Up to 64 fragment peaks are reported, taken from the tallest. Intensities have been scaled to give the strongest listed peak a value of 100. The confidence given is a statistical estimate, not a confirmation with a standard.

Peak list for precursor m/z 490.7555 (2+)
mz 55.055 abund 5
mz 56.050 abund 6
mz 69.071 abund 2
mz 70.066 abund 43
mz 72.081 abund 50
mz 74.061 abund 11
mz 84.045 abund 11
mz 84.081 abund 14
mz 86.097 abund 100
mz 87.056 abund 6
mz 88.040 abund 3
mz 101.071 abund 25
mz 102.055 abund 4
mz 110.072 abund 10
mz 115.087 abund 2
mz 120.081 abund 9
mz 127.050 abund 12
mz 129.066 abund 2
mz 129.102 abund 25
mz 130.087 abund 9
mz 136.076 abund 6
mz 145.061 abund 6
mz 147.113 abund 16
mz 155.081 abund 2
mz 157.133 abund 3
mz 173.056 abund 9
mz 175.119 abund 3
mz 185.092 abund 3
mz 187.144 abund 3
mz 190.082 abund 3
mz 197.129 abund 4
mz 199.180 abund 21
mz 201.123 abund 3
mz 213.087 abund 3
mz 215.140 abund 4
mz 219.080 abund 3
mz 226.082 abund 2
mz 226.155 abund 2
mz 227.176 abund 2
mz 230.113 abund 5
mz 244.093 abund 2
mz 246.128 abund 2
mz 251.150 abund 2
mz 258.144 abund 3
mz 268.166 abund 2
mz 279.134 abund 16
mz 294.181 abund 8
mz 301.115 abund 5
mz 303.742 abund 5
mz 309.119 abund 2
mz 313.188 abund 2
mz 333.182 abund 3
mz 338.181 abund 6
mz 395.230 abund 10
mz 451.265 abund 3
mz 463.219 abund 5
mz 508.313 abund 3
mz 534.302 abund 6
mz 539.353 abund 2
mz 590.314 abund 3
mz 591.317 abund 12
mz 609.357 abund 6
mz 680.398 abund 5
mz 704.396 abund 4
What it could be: {"GDQATLTFK": "99%"}
Modifications: none
Molecular formula: C43H69N11O15
Theoretical neutral mass: 979.4975 Da
Intensity explained: 48%
Observed mass: 979.496 Da
Order taken from the database: G1-D2
Marked peaks:
74.061  imm T
84.045  imm Q-NH3
84.081  imm K-NH3
86.097  imm L/I
88.040  imm D
101.071  imm Q
120.081  imm F
129.102  y1-H2O
130.087  y1-NH3
145.061  a2
147.113  y1
173.056  b2
294.181  y2
301.115  b3
395.230  y3
508.313  y4
609.357  y5
680.398  y6

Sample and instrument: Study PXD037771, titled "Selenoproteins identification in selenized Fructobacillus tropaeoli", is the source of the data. Species: Fructobacillus tropaeoli. The sample: strain: CRL 2034; material: cell-free extract; medium: MRSf; time: 24 h growth; extract: size-exclusion chromatography selenium peak fraction, trypsin digest. Enzymatic digestion was performed using trypsin. Instrument = Q Exactive HF; fragmentation = HCD.